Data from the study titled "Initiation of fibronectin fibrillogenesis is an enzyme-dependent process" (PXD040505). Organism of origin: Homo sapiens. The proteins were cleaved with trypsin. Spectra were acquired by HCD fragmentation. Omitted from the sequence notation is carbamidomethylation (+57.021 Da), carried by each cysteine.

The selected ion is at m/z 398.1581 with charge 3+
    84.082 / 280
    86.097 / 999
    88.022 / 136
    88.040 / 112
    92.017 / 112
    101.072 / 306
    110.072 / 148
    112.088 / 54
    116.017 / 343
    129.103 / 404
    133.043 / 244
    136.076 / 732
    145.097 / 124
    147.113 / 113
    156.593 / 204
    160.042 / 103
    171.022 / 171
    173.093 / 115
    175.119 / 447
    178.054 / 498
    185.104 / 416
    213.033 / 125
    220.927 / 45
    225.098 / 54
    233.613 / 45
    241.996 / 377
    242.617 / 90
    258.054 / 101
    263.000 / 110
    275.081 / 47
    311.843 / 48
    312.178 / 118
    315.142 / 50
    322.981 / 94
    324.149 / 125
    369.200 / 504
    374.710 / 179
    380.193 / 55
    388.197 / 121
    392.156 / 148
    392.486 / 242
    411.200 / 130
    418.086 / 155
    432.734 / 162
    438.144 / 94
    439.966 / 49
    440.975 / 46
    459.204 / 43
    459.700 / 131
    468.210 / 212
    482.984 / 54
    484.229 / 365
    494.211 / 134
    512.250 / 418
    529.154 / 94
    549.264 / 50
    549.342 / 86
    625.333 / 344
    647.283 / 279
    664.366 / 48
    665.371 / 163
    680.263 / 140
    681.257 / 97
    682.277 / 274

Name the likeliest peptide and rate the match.
CN(-17.03)CKYDGHR
Confidence in the match: probable, 90%

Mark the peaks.
| m/z | ion |
|---|---|
| 175.119 | y1 |
| 312.178 | y2 |
| 156.593 | y2^2 |
| 369.200 | y3 |
| 185.104 | y3^2 |
| 484.229 | y4 |
| 242.617 | y4^2 |
| 324.149 | y5^2 |
| 388.197 | y6^2 |
| 468.210 | y7^2 |
| 258.054 | b2 |
| 418.086 | b3 |
| 233.613 | y4-H2O^2 |
| 315.142 | y5-H2O^2 |
| 459.204 | y7-H2O^2 |
| 459.700 | y7-NH3^2 |
| 529.154 | b4-NH3 |
| 133.043 | a1 |
| 392.156 | prec-H2O^3 |
| 392.486 | prec-NH3^3 |
| 84.082 | K-NH3 immonium |
| 88.040 | D immonium |
| 110.072 | H immonium |
| 112.088 | R-NH3 immonium |
| 136.076 | Y immonium |

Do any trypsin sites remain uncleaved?
The enzyme failed to cut after K4, giving a count of 1.

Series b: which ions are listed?
b2 and b3.

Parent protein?
Lysyl oxidase homolog 3 (LOXL3, P58215), residues 713 to 721.

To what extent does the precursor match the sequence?
That is an error of -2.1 ppm, since the calculated m/z is 398.1589.